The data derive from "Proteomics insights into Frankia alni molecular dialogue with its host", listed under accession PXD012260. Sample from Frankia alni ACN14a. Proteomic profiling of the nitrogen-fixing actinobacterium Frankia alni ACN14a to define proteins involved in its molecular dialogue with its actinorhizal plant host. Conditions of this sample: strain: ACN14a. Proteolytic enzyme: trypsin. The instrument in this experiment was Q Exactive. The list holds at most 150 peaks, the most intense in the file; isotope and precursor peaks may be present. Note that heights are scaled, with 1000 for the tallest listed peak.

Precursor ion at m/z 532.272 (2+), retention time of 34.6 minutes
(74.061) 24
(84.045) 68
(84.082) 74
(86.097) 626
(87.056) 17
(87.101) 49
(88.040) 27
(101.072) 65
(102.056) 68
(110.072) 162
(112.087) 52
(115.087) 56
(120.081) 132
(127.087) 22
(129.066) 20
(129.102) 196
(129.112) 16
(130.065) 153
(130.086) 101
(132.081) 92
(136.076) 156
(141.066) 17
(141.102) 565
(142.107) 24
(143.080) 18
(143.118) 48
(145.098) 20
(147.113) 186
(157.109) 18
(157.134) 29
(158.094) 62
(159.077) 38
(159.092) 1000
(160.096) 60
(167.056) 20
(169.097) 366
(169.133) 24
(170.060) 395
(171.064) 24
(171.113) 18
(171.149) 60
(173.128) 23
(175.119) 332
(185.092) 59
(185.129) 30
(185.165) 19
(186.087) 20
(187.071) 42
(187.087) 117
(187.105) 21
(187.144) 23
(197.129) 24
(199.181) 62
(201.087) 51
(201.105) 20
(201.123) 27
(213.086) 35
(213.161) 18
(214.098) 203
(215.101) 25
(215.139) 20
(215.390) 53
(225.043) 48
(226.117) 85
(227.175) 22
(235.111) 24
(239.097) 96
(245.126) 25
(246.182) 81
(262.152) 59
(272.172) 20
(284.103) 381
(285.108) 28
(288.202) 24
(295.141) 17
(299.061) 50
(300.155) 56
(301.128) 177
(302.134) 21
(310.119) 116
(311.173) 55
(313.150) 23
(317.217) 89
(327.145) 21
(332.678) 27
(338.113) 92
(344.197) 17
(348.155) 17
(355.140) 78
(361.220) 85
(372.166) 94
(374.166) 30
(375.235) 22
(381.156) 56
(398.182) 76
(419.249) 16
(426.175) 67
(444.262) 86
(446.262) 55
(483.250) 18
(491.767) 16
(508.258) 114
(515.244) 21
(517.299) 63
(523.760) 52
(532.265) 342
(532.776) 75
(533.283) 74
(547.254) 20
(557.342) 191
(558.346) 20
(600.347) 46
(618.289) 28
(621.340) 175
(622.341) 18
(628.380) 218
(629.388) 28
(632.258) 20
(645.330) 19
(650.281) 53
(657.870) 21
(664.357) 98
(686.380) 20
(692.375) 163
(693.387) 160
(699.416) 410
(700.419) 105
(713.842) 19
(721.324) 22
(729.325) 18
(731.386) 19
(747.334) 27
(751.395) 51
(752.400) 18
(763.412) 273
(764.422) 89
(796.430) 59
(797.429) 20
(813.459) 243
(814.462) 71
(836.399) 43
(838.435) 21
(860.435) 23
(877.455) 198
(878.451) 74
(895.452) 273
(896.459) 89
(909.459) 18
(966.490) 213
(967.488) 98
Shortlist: {"WNAAIM[Oxidation]VSR": "confident, 99%"}
Modifications: oxidation on M6
Chemical formula: C46H74N14O13S
Monoisotopic mass: 1062.5280 Da
Explained intensity: 44%
Backbone bonds with an ion: 8 of 8
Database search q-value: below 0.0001
Source protein: Pyruvate dehydrogenase E1 component (aceE, Q0RFQ0)
Protein's organism: Frankia alni
Precursor neutral mass: 1062.529 Da
Stretches of unproven order: none
Peak labels: {"86.097": "L/I immonium", "87.056": "N immonium", "87.101": "L/I immonium isotope", "112.087": "R-NH3 immonium", "129.112": "R immonium", "157.109": "y1-H2O+", "158.094": "y1-NH3+", "159.092": "W immonium", "160.096": "W immonium isotope", "175.119": "y1+", "245.126": "y2-NH3+", "262.152": "y2+", "284.103": "b2-NH3+", "285.108": "b2-NH3+ isotope", "301.128": "b2+", "302.134": "b2+ isotope", "311.173": "y5++", "344.197": "y3-NH3+", "355.140": "b3-NH3+", "361.220": "y3+", "372.166": "b3+", "426.175": "b4-NH3+", "508.258": "y4+", "523.760": "precursor-NH3++", "557.342": "y5-CH4SO+", "558.346": "y5-CH4SO+ isotope", "621.340": "y5+", "622.341": "y5+ isotope", "628.380": "y6-CH4SO+", "629.388": "y6-CH4SO+ isotope", "692.375": "y6+", "699.416": "y7-CH4SO+", "700.419": "y7-CH4SO+ isotope", "763.412": "y7+", "764.422": "y7+ isotope", "813.459": "y8-CH4SO+", "814.462": "y8-CH4SO+ isotope", "860.435": "y8-NH3+", "877.455": "y8+", "878.451": "y8+ isotope"}